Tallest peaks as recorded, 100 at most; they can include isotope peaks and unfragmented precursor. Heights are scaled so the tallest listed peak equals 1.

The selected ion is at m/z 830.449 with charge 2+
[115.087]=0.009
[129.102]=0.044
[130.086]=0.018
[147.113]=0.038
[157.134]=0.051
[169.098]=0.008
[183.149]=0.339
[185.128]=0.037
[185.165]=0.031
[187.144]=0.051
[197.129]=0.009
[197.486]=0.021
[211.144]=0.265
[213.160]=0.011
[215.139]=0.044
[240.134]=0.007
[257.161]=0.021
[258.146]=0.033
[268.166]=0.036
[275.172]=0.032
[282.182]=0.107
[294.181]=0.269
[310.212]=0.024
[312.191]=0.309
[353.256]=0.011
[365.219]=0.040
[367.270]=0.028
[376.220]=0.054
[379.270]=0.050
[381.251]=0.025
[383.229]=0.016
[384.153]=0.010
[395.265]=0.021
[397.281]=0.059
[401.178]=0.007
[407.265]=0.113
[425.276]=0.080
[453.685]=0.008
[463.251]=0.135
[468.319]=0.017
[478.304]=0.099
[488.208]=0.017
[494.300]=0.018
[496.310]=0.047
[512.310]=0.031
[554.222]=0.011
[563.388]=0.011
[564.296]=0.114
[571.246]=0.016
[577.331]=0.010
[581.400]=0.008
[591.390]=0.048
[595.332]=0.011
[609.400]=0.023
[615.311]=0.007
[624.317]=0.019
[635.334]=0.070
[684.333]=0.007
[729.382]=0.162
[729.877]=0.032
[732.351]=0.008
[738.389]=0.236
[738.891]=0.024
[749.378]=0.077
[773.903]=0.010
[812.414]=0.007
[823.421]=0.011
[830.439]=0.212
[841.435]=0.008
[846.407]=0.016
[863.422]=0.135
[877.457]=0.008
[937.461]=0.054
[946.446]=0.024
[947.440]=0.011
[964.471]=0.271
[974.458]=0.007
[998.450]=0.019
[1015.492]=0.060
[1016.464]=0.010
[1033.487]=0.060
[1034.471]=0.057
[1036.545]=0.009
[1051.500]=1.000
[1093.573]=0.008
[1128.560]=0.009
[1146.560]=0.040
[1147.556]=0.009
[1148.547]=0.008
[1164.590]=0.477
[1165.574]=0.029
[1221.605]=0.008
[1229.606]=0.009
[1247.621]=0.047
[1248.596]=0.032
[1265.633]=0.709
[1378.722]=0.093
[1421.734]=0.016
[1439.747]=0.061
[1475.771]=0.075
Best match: LAPLTISTNNATSTQK
Posterior probability: 99%
Modified residues: none
Calculated monoisotopic mass: 1658.8839 Da
Bond coverage: 15 of 15
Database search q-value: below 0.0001
Precursor neutral mass: 1658.883 Da
Assignments:
- y10, 1051.500
- y12, 1265.633
- y11, 1164.590
- internal PL-CO, 183.149
- internal PLT, 312.191
- y9, 964.471
- internal PLT-H2O, 294.181
- internal PL, 211.144
- y14++, 738.389
- y14-H2O++, 729.382
- y8, 863.422
- y4, 463.251
- y5, 564.296
- b3, 282.182
- b5-H2O, 478.304
- y13, 1378.722
- internal PLTI, 425.276
- y7, 749.378
- y14, 1475.771
- y6, 635.334
- y10-H2O, 1033.487
- y10-NH3, 1034.471
- y3, 376.220
- a2, 157.134
- internal LT-CO, 187.144
- b6-H2O, 591.390
- y12-H2O, 1247.621
- b5, 496.310
- internal LT, 215.139
- y1-H2O, 129.102
- y1, 147.113
- b2, 185.128
- y2-NH3, 258.146
- y2, 275.172
- y12-NH3, 1248.596
- y14-H2O++ isotope, 729.877
- internal PLTIS, 512.310
- a4, 367.270
- y14++ isotope, 738.891
- b6, 609.400
- b4, 395.265
- y2-H2O, 257.161
- y12-H2O++, 624.317
- y1-NH3, 130.086
- a5, 468.319
- internal APLT, 383.229
- y15++, 773.903
- internal LT-H2O, 197.129
- internal AP, 169.098
- y7-NH3, 732.351
- a6, 581.400
- internal TNNA, 401.178

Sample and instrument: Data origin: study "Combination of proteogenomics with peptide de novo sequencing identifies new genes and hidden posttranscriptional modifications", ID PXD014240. organism=Sordaria macrospora. Experimental condition: strain: R19027 (wild type); genotype: wild type; genome: PRJNA391581; material: mycelium; time: 7 days; medium: BMM liquid medium; method: trypsin digestion, pH 8. The peptides come from proteins digested with trypsin.